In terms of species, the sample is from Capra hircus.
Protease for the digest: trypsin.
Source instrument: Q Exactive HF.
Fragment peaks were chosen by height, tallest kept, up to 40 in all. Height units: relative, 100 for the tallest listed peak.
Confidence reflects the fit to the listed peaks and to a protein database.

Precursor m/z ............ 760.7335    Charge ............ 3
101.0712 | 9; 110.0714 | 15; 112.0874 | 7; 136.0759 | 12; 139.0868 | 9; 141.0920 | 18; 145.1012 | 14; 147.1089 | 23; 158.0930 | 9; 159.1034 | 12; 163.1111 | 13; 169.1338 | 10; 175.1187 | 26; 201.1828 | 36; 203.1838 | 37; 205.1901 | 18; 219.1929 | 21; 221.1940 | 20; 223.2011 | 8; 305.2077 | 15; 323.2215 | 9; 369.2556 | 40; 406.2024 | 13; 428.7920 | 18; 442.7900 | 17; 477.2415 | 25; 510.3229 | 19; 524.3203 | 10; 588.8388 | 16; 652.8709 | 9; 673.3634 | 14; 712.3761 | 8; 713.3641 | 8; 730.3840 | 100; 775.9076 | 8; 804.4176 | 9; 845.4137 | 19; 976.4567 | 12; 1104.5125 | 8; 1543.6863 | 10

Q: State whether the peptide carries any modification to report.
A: Yes, it carries an iTRAQ 8-plex tag on the N-terminus, an iTRAQ 8-plex tag on K1 and deamidation on N7.

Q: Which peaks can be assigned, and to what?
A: y1 175.1187, y4 406.2024, y5 477.2415, y7 673.3634, y8 730.3840, y9 845.4137, y10 976.4567, y11 1104.5125, y14 1543.6863, b1^2 369.2556, b2^2 442.7900, b3^2 524.3203, b4^2 588.8388, b5^2 652.8709, b7^2 775.9076, b8^2 804.4176, y1-NH3 158.0930, y8-H2O 712.3761, y8-NH3 713.3641, Imm-Q 101.0712, Imm-R-NH3 112.0874, Imm-Y 136.0759

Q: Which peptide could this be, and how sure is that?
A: [+304.2054]-K[+304.2054]FYEQMN[+0.9840]GPVAGSSR - 0.99

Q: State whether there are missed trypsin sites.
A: missed=1; after K1.